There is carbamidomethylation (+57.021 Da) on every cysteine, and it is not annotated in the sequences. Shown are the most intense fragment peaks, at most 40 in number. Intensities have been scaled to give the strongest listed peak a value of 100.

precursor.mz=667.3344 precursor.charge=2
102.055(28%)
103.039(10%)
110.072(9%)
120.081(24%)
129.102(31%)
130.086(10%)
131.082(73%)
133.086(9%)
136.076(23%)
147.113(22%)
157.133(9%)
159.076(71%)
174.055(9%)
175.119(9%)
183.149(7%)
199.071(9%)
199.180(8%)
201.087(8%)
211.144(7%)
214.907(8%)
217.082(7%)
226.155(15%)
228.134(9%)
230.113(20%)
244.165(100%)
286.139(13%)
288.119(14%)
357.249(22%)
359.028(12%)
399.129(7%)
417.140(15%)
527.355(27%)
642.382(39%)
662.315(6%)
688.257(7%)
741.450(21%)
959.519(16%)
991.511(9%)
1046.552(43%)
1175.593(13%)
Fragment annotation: E immonium 102.06 | y1-H2O 129.10 | y1-NH3 130.09 | a2 131.08 | y1 147.11 | b2 159.08 | internal LP-CO 183.15 | internal ES-H2O 199.07 | internal AE 201.09 | internal LP 211.14 | internal ES 217.08 | y2-H2O 226.16 | y2 244.17 | internal DGL 286.14 | b3 288.12 | y3 357.25 | y5 527.36 | y6 642.38 | y7 741.45 | y8 959.52 | y9 1046.55 | y10 1175.59
Putative peptide: SAESW(diox)VDGLLPK
How sure: strong, 90%
Next best: none in contention
PTMs: dioxidation on W5
Formula: C59H92N14O21
Calculated mass: 1332.6561 Da
Share of listed intensity explained: 75%

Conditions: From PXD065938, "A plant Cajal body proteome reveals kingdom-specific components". This sample is of Nicotiana benthamiana origin. Sample conditions: material: leaf; extract: streptavidin-enriched biotinylated proteins; treatment: biotin labelling; method: Q Exactive HF, top7; pooled peak list. Digestion enzyme: trypsin. The peak lists were processed by MaxQuant, which moves fragments of known charge to their 1+ m/z.